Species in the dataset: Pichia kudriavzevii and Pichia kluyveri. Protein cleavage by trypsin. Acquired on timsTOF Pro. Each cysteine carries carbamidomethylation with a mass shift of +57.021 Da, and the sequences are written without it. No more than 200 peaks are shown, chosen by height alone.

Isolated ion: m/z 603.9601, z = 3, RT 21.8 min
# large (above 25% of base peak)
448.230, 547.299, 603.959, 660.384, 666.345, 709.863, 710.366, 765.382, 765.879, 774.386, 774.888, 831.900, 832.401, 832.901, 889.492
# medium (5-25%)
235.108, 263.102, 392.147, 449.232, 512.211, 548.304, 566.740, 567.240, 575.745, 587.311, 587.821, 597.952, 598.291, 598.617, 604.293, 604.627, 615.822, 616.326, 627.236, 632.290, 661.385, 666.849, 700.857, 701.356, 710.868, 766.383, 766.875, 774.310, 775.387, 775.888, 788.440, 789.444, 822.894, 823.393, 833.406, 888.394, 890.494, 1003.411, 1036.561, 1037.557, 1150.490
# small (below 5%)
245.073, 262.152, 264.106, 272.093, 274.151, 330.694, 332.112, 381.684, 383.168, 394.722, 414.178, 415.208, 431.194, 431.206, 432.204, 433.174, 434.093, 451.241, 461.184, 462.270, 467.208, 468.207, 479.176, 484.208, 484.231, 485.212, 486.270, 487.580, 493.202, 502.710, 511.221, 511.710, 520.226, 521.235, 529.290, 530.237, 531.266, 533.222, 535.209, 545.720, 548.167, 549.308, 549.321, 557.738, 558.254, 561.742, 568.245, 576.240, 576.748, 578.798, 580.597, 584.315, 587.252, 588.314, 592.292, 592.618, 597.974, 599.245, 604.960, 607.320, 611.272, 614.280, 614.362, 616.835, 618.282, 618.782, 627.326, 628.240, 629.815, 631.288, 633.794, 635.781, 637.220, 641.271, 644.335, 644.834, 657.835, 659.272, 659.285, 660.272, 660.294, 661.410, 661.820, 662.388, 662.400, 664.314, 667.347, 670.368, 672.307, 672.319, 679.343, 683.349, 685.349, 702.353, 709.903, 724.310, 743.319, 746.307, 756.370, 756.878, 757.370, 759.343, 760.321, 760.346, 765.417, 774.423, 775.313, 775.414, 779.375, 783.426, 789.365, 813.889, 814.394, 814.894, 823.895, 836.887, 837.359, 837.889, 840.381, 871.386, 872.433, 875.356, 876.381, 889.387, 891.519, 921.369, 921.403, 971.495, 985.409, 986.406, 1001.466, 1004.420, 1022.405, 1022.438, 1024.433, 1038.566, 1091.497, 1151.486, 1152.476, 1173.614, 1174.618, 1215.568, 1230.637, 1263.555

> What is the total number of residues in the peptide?
A total of 15 residues.

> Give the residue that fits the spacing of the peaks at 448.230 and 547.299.
gap=99.069; residue=valine (V); residue mass=99.068

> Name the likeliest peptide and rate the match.
FDESTGHFTQLVWSR
Conf.: 0.99

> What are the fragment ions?
y2 (262.152), y3 (448.230), y4 (547.299), y4++ (274.151), y5 (660.384), y5++ (330.694), y6 (788.440), y6++ (394.722), y7 (889.492), y8 (1036.561), y9 (1173.614), y9++ (587.311), y10 (1230.637), y10++ (615.822), y11++ (666.345), y12++ (709.863), y13++ (774.386), y14++ (831.900), b2 (263.102), b3 (392.147), b4 (479.176), b7 (774.310), b8 (921.369), b8++ (461.184), b9 (1022.438), b9++ (511.710), b10 (1150.490), b10++ (575.745), b11 (1263.555), b11++ (632.290), y3-NH3 (431.206), y4-H2O (529.290), y9-NH3++ (578.798), y10-NH3++ (607.320), y11-NH3++ (657.835), y12-H2O++ (700.857), y12-NH3++ (701.356), y13-H2O++ (765.382), y14-H2O++ (822.894), y14-NH3++ (823.393), b9-H2O++ (502.710), b10-H2O++ (566.740), a2 (235.108), a7 (746.307), precursor-H2O+++ (597.952), precursor-NH3+++ (598.291), precursor+++ (603.959), int(STGH) (383.168), int(LVWS) (486.270), b2 iso1 (264.106), y3 iso1 (449.232), y4 iso1 (548.304), y4 iso2 (549.308), b10-H2O++ iso1 (567.240), precursor+++ iso1 (604.293), precursor+++ iso2 (604.627), precursor+++ iso3 (604.960), y10++ iso1 (616.326), y5 iso1 (661.385), y5 iso2 (662.388), y11++ iso1 (666.849), y11++ iso2 (667.347), y12++ iso1 (710.366), y12++ iso2 (710.868), y13-H2O++ iso1 (765.879), y13-H2O++ iso2 (766.383), y13++ iso1 (774.888), y13++ iso2 (775.387), y13++ iso3 (775.888), y6 iso1 (789.444), y14-NH3++ iso1 (823.895), y14++ iso1 (832.401), y14++ iso2 (832.901), y14++ iso3 (833.406), y7 iso1 (890.494), y8 iso1 (1037.557), y8 iso2 (1038.566), b10 iso1 (1151.486), y9 iso1 (1174.618)

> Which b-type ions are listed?
b2, b3, b4, b7, b8, b9, b10 and b11.

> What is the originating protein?
SCP domain-containing protein (CAS74_000890, A0A1Z8JVK7, Pichia kudriavzevii), residues 288 to 302 (not unique: other genes encoding it, 5).